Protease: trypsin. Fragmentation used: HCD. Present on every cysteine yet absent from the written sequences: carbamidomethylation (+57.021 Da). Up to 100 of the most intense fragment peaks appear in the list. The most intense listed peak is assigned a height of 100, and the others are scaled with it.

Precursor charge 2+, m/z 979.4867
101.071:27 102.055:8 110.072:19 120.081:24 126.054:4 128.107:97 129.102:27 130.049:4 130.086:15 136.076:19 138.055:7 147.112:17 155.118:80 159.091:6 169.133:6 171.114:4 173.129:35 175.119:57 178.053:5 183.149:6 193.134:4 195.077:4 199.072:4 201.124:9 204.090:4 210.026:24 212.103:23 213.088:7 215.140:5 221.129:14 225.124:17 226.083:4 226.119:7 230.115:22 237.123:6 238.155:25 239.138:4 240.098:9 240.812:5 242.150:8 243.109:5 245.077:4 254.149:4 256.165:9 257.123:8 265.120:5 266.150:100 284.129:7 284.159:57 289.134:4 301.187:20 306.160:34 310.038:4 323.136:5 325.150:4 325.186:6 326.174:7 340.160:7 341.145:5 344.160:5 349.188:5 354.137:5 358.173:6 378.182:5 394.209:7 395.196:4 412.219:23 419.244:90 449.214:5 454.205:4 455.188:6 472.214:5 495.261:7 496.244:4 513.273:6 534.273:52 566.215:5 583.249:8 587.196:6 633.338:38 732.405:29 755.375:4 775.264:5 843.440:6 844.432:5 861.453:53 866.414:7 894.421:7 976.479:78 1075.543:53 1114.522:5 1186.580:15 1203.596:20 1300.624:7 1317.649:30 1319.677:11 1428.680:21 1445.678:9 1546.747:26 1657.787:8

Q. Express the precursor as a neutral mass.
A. In daltons, 1956.959, from (m/z − 1.00728) × 2.

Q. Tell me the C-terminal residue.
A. R = arginine.

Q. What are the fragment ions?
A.
ion	m/z
y1	175.119
y2	306.160
y3	419.244
y4	534.273
y5	633.338
y6	732.405
y7	861.453
y8	976.479
y9	1075.543
y10	1203.596
y11	1317.649
y12	1445.678
y13	1546.747
b2	284.159
b3	412.219
b4	513.273
b6	755.375
y2-NH3	289.134
y7-H2O	843.440
y7-NH3	844.432
y10-NH3	1186.580
y11-NH3	1300.624
y12-NH3	1428.680
y14-NH3	1657.787
b2-H2O	266.150
b3-H2O	394.209
b3-NH3	395.196
b4-H2O	495.261
b4-NH3	496.244
b7-NH3	866.414
a1	128.107
a2	256.165
int QT-H2O	212.103
int QT	230.115
int QN	243.109
int DE	245.077
int QQ	257.123
int QQT-H2O	340.160
int QQT	358.173
int QTQN	472.214
Imm-Q	101.071
Imm-E	102.055

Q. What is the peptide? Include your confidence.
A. (+42.01)-LQQTQNQVDEVVDIMR, confident

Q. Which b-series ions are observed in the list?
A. b2, b3, b4 and b6.

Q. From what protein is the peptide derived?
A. Vesicle-associated membrane protein 3 (VAMP3, Q15836), residues 15 to 30.

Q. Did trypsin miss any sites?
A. None were missed.